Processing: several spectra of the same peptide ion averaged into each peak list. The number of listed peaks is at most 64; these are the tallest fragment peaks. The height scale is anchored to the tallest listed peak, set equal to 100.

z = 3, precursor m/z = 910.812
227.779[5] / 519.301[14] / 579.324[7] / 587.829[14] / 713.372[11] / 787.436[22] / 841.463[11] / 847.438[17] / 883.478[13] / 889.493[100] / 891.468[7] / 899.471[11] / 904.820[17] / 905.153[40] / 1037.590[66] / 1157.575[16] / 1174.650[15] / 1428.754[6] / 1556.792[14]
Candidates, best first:
1. RNM[Oxidation]INVALNN[Deamidated]GTLQHPVKGVHTGSR - 85%
Modified residues: oxidation on M3 and deamidation on N10
Explained intensity: 88%
Cleavages seen: 5 of 24
Residues whose order the peaks leave open: R1-N10, G11-Q14, P16-V17, G19-R25
Peak labels: 889.49 -> precursor-CH4SO^3+, 1037.59 -> y(10), 905.15 -> precursor-H2O^3+ isotope, 787.44 -> y(15)^2+, 904.82 -> precursor-H2O^3+, 847.44 -> b(15)^2+, 1157.58 -> b(10), 1174.65 -> y(11), 519.30 -> y(10)^2+, 587.83 -> y(11)^2+, 1556.79 -> b(14), 713.37 -> y(7), 841.46 -> y(8)

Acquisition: The sample was prepared from Escherichia coli. MS2 fragmentation method: HCD.